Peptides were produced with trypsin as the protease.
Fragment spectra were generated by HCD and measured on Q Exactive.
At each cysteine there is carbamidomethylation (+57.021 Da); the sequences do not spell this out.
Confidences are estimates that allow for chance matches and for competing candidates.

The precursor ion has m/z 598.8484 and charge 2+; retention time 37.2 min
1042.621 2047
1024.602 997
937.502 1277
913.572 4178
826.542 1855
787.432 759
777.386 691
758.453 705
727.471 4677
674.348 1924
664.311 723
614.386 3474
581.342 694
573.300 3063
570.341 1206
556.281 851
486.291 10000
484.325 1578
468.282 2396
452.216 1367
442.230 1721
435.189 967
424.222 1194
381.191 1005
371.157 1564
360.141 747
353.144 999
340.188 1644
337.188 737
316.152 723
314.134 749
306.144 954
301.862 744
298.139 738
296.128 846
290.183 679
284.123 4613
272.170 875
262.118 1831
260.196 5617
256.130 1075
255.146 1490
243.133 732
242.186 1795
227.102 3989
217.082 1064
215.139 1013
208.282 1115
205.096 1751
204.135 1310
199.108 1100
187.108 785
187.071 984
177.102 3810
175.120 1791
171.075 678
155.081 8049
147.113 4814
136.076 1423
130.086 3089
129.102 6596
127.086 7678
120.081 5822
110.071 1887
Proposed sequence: GPESVLKPELK
Estimated confidence: 0.99
Modifications: none | Molecular formula: C54H93N13O17 | Theoretical neutral mass: 1195.6812 Da | Share of listed intensity explained: 67% | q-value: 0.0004 | Precursor neutral mass: 1195.682 Da | Cleavage: one end was not made by the enzyme
Marked peaks: 486.291 (y4), 155.081 (b2), 127.086 (a2), 129.102 (y1-H2O), 260.196 (y2), 147.113 (y1), 727.471 (y6), 284.123 (b3), 913.572 (y8), 227.102 (internal PE), 614.386 (y5), 130.086 (y1-NH3), 468.282 (y4-H2O), 1042.621 (y9), 826.542 (y7), 242.186 (y2-H2O), 340.188 (internal PEL), 371.157 (b4), 452.216 (b5-H2O), 937.502 (b9), 570.341 (y10(2+)), 199.108 (internal PE-CO), 256.130 (a3), 217.082 (internal ES), 215.139 (internal EL-CO), 353.144 (b4-H2O), 1024.602 (y9-H2O), 187.108 (internal SV), 314.134 (internal PES), 298.139 (internal ESV-H2O), 243.133 (internal EL), 316.152 (internal ESV)